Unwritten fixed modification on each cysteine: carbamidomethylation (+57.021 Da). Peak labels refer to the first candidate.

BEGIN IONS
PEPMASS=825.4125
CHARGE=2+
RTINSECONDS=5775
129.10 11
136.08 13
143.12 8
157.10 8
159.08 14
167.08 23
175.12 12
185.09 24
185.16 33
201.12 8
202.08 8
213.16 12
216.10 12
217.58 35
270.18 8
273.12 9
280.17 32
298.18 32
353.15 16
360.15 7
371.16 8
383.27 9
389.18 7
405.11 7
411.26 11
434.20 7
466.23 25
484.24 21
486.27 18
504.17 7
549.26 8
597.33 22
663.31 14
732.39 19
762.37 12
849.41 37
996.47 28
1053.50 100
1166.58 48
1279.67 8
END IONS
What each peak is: [(175.12, "y1 +R"), (549.26, "y5"), (663.31, "y6 +N"), (762.37, "y7 +V"), (849.41, "y8 +S"), (996.47, "y9 +F"), (1053.50, "y10 +G"), (1166.58, "y11 +L"), (1279.67, "y12 +L"), (732.39, "y14^2 +PS"), (371.16, "b4"), (484.24, "b5 +L"), (597.33, "b6 +L"), (353.15, "b4-H2O"), (466.23, "b5-H2O"), (159.08, "a2"), (157.10, "int. PS-CO"), (167.08, "int. PS-H2O"), (185.09, "int. PS"), (201.12, "int. SL"), (273.12, "int. NAS"), (280.17, "int. PSL-H2O"), (298.18, "int. PSL"), (360.15, "int. NASS"), (411.26, "int. PSLL")]
Top hit: ADPSLLGFSVNASSER (firm)
PTMs: none
Precursor error: +2.9 ppm
Bond coverage: 10 of 15
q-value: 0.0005
Protein match: GRB10-interacting GYF protein 2 (GIGYF2, Q6Y7W6)
Position in protein: 1272-1287

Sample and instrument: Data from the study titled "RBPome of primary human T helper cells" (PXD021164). The sample was prepared from Homo sapiens. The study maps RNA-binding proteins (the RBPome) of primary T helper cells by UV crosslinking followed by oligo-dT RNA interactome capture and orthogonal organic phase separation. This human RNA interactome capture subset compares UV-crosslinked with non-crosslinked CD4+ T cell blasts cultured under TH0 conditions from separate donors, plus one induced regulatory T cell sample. Conditions of this sample: material: CD4+ T helper cells (TH0 culture); treatment: UV crosslinking; extract: oligo-dT RNA interactome capture eluate, RNase treated. The sample was digested using trypsin. Spectra were recorded on Q Exactive HF using HCD fragmentation.